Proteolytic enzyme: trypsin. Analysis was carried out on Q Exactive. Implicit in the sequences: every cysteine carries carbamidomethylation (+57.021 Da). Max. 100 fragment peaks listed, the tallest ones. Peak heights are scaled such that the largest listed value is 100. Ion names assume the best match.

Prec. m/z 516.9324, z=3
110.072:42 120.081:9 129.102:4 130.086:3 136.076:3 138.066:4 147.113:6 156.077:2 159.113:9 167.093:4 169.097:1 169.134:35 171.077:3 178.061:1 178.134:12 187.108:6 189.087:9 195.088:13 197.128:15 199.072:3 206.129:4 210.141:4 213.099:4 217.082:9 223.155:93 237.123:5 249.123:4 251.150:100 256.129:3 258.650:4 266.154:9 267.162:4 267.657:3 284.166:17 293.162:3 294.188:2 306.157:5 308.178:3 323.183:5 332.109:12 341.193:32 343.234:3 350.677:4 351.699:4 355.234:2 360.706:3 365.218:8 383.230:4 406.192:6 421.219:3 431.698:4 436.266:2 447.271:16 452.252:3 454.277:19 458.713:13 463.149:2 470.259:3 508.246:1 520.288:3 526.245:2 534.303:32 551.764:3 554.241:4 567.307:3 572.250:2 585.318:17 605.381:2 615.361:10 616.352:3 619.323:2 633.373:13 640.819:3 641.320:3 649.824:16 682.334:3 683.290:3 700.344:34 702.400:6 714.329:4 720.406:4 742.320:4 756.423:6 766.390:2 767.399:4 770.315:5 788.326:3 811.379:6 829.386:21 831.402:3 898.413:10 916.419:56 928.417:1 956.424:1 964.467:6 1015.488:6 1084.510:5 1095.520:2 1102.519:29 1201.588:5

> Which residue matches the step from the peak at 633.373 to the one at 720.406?
The match is serine (S): gap 87.033, residue mass 87.032.

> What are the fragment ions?
b_2 251.15, a_2 223.16, y_8 916.42, Imm-H 110.07, y_6 700.34, b_5 534.30, y_3 341.19, y_7 829.39, y_4 454.28, y_5 585.32, y_12++ 649.82, GH internal 195.09, y_8++ 458.71, b_6 633.37, SED internal 332.11, y_8-H2O 898.41, b_6-H2O 615.36, SE internal 217.08, SE-CO internal 189.09, VS-CO internal 159.11, y_7-H2O++ 406.19, VS internal 187.11, y_7-H2O 811.38, b_7-H2O 702.40, y_1 147.11, y_9 1015.49, b_9 964.47, y_3-H2O 323.18, P[Oxidation]VAV internal 383.23, b_5-H2O++ 258.65, b_7-H2O++ 351.70, b_7 720.41, y_1-H2O 129.10, y_6++ 350.68, GH-CO internal 167.09, b_7++ 360.71, y_12-H2O++ isotope 641.32, b_5++ 267.66, SE-H2O internal 199.07, y_6-H2O 682.33, P[Oxidation]VAVS internal 470.26, y_12-H2O++ 640.82, y_5++ 293.16, y_1-NH3 130.09, y_4-H2O 436.27, b_10 1095.52, a_6 605.38, SEDM internal 463.15, y_9++ 508.25, VS-H2O internal 169.10

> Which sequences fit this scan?
#1 HIP[Oxidation]VAVSEDMIGHK 99%

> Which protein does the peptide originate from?
Small ribosomal subunit protein uS19 (rpsS, A0A3G8M6Y3, Methylocystis rosea), residues 57 to 70.